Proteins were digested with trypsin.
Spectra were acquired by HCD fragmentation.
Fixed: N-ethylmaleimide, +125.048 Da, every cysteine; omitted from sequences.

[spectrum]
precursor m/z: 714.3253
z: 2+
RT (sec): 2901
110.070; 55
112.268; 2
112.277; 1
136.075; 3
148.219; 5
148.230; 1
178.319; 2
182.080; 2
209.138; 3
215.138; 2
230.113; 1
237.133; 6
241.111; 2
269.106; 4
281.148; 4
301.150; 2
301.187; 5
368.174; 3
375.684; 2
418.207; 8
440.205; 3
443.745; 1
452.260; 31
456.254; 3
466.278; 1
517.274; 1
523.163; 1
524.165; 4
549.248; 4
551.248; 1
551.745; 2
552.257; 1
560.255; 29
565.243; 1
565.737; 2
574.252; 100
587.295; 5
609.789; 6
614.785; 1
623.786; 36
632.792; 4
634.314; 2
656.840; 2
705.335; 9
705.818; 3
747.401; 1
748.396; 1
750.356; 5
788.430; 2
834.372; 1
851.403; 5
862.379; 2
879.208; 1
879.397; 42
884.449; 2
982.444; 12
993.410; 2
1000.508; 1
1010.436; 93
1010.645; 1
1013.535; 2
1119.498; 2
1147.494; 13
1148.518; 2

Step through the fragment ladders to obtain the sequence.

The precursor is at m/z 714.3253, its charge is 2+, and its neutral mass is 1426.636 Da.

Stepping through the y ions from the C-terminus, beginning from water plus a proton (19.018):
y1 182.080: +163.062 = Y
y2 281.148: +99.068 = V
y3 418.207: +137.059 = H
y4 549.248: +131.041 = M
Subtracting the last y ion from MH+: 878.40 = a gap (residues unknown)

Series: b; read from: N-terminus; start: a proton (1.007):
b ion 456.254: +455.247 = a gap (residues unknown)
b ion 587.295: +131.041 = M
b ion 750.356: +163.061 = Y
b ion 879.397: +129.041 = E
b ion 1010.436: +131.039 = M
b ion 1147.494: +137.058 = H
Beyond the last b ion, up to the whole peptide (MH+, less water): 262.14 = a mass that would fit V + Y

Combined: [455.247]MYEMHVY. These steps give only the mass of each gap.

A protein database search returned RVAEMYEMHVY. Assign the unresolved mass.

RVAE weighs 455.249, for the gap of 455.247.
The whole peptide comes to 1426.637 Da, against 1426.636 measured.

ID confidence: very strong, 99%
Interpreted peaks: {"574.252": "b9^2+", "1010.436": "b8", "110.070": "immonium H", "879.397": "b7", "623.786": "b10^2+", "1147.494": "b9", "982.444": "a8", "418.207": "y3", "237.133": "int HV", "750.356": "b6", "851.403": "a7", "587.295": "b5", "269.106": "int MH", "549.248": "y4", "281.148": "y2", "209.138": "int HV-28", "456.254": "b4", "368.174": "int MHV", "440.205": "b7^2+", "136.075": "immonium Y", "1119.498": "a9", "565.737": "b9-17^2+", "241.111": "int MH-28", "993.410": "b8-17", "182.080": "y1", "862.379": "b7-17", "375.684": "b6^2+", "565.243": "b9-18^2+", "614.785": "b10-18^2+"}